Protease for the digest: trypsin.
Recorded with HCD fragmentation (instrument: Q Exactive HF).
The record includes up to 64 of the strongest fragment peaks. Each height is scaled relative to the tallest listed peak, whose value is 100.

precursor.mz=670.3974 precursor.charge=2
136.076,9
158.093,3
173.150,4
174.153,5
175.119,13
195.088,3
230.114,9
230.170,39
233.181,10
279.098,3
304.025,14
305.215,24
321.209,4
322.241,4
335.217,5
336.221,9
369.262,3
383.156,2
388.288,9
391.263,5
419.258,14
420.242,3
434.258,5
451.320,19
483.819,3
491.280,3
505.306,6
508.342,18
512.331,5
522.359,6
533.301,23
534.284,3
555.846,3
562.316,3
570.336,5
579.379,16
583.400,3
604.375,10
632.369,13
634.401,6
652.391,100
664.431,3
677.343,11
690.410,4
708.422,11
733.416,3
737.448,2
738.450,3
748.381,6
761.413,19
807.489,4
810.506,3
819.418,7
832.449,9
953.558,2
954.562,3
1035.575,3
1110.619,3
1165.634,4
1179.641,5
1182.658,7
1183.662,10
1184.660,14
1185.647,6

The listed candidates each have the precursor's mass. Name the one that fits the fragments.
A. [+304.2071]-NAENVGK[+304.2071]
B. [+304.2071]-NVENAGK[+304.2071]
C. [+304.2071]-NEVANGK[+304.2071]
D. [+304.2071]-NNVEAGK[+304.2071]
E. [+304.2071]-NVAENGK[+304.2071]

D fits best.

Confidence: very strong
Explained peaks: 305.22 [whole tag] | 391.26 [a1] | 419.26 [b1] | 451.32 [y1] | 505.31 [a2] | 508.34 [y2] | 533.30 [b2] | 579.38 [y3] | 604.38 [a3] | 632.37 [b3] | 690.41 [y4-18] | 708.42 [y4] | 733.42 [a4] | 761.41 [b4] | 807.49 [y5] | 832.45 [b5]